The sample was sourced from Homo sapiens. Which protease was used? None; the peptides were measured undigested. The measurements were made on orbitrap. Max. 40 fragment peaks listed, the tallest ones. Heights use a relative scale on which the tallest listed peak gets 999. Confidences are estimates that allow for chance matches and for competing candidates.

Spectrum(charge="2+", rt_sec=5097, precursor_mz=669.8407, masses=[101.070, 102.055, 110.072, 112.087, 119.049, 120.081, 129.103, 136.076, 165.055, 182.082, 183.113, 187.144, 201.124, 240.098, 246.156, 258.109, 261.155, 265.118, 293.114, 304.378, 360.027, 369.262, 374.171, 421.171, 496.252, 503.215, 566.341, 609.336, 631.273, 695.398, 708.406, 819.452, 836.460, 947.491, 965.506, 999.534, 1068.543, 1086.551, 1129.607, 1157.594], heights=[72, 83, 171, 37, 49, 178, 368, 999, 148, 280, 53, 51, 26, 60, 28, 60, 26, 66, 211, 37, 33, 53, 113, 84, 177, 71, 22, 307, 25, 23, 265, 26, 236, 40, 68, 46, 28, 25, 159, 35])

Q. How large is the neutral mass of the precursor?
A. Applying (m/z − 1.00728) × 2 yields 1337.667 Da.

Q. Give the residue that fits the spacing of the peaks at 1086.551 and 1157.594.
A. The two peaks differ by 71.043; this matches alanine (A), residue mass 71.037.

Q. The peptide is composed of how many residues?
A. A total of 11 residues.

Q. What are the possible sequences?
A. [Gln->pyro-Glu]-QVYEQVLRSAY
ID confidence: 0.99
Not ruled out: n/a

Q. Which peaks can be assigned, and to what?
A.
- Imm-Q, 101.070
- Imm-E, 102.055
- Imm-R-NH3, 112.087
- Imm-Y, 136.076
- y(1), 182.082
- a(2), 183.113
- int(EQ-H2O), 240.098
- int(EQ), 258.109
- int(YE-CO), 265.118
- int(YE), 293.114
- int(VLR), 369.262
- b(3), 374.171
- int(YEQ), 421.171
- y(4), 496.252
- b(4), 503.215
- y(5), 609.336
- b(5), 631.273
- y(6), 708.406
- y(7), 836.460
- y(8)-H2O, 947.491
- y(8), 965.506
- b(8), 999.534
- b(9)-H2O, 1068.543
- b(9), 1086.551
- a(10), 1129.607
- b(10), 1157.594

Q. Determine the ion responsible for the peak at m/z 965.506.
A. It is y(8) at m/z 965.506: the last 8 residues (EQVLRSAY), charge 1+.

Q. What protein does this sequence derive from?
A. Beta-1,4-galactosyltransferase 5 (B4GALT5, O43286), residues 63 to 73.

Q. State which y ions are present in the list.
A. y1, y4, y5, y6, y7 and y8.